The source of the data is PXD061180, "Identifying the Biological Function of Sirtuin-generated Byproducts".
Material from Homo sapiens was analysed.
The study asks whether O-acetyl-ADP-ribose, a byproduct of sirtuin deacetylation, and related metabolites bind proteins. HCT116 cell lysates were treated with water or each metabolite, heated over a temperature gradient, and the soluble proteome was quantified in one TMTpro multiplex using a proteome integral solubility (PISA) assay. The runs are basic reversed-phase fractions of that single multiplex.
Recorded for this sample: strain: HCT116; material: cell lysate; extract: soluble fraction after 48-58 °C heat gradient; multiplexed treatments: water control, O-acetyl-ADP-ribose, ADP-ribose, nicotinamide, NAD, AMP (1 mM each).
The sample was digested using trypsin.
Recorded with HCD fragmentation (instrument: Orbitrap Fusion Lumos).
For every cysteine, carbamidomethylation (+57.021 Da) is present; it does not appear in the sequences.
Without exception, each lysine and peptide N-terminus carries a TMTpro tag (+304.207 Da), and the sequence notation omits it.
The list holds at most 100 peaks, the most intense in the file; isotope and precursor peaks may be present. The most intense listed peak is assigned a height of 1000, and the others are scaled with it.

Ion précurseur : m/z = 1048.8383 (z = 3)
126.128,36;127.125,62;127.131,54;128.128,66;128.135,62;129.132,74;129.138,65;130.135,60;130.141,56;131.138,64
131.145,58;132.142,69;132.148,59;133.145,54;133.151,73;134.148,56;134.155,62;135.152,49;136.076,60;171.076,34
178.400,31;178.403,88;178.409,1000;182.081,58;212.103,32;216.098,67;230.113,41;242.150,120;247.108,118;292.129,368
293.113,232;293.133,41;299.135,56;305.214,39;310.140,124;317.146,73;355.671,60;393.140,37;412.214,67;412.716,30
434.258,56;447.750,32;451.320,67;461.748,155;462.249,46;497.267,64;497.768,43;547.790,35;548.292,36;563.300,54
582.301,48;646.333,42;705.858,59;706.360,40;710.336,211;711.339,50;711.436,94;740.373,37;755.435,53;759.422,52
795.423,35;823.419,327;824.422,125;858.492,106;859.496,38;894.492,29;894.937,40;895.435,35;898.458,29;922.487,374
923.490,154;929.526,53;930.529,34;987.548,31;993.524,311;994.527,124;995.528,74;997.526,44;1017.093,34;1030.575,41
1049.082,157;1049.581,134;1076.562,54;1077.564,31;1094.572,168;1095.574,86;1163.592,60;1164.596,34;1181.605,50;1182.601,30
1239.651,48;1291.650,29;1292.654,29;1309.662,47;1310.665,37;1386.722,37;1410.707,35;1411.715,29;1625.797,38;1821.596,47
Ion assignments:
182.081	y1
310.140	y2
434.258	b1
563.300	b2
710.336	b3
823.419	b4
922.487	b5
993.524	b6
1094.572	b7
1181.605	b8
1309.662	b9
1410.707	b10
1625.797	b12
292.129	y2-H2O
293.113	y2-NH3
646.333	b3-CH4SO
759.422	b4-CH4SO
858.492	b5-CH4SO
929.526	b6-CH4SO
1030.575	b7-CH4SO
1076.562	b7-H2O
1163.592	b8-H2O
1291.650	b9-H2O
795.423	a4
894.492	a5
242.150	internal-GAI
299.135	internal-TSQ-H2O
317.146	internal-TSQ
393.140	internal-YGGD
136.076	immonium Y
305.214	whole tag
126.128	tag reporter
127.125	tag reporter
127.131	tag reporter
128.128	tag reporter
128.135	tag reporter
129.132	tag reporter
129.138	tag reporter
130.135	tag reporter
130.141	tag reporter
131.138	tag reporter
131.145	tag reporter
132.142	tag reporter
132.148	tag reporter
133.145	tag reporter
133.151	tag reporter
134.148	tag reporter
134.155	tag reporter
135.152	tag reporter
293.133	y2-H2O 13C
711.339	b3 13C
824.422	b4 13C
859.496	b5-CH4SO 13C
923.490	b5 13C
930.529	b6-CH4SO 13C
994.527	b6 13C
995.528	b6 13C2
1077.564	b7-H2O 13C
1095.574	b7 13C
1164.596	b8-H2O 13C
1182.601	b8 13C
1292.654	b9-H2O 13C
1310.665	b9 13C
1411.715	b10 13C
Top candidate: EEM[+15.9949]IVATSQTSQYGGDLTNTFGAIQY (prob. 0.99)
Mods: oxidation on M3
Explained intensity: 64%
Backbone bonds with an ion: 13 of 25
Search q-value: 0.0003
Source protein: Integrin alpha-2 (ITGA2, P17301)
Location: 233-258
Protein's organism: Homo sapiens
Cleavage: one end was not made by the enzyme
Residues whose order the peaks leave open: S11-Q12, Y13-I24